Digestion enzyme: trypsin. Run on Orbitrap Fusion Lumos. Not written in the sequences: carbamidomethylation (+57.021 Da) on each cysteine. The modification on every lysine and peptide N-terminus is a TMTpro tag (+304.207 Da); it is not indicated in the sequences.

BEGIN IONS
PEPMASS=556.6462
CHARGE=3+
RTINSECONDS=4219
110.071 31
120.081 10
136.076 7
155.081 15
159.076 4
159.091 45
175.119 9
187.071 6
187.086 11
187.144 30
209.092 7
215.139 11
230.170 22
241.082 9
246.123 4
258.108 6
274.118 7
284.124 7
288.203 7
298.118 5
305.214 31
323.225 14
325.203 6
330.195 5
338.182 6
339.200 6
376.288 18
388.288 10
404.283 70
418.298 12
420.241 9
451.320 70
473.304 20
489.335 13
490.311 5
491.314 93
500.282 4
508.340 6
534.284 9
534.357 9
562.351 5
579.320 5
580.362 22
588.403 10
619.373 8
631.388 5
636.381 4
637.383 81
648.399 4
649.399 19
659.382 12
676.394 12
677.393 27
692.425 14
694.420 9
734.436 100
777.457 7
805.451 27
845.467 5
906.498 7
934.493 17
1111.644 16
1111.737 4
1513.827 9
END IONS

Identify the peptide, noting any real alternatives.
VSWQEPGEK [firm]

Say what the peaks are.
155.081 -> internal PG | 159.076 -> internal GE-CO | 159.091 -> imm W | 187.071 -> internal GE | 246.123 -> internal SW-CO | 258.108 -> internal QE | 274.118 -> internal SW | 284.124 -> internal EPG | 305.214 -> cleaved tag | 376.288 -> a1 | 404.283 -> b1 | 451.320 -> y1 | 473.304 -> b2-H2O | 491.314 -> b2 | 562.351 -> y2-H2O | 580.362 -> y2 | 619.373 -> y3-H2O | 637.383 -> y3 | 649.399 -> a3 | 659.382 -> b3-H2O | 677.393 -> b3 | 734.436 -> y4 | 777.457 -> a4 | 805.451 -> b4 | 845.467 -> y5-H2O | 906.498 -> a5 | 934.493 -> b5

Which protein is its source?
Protein sidekick-2 (Sdk2, Q6V4S5), residues 917 to 925.

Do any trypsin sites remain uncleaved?
None present.

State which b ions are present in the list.
b1, b2, b3, b4 and b5.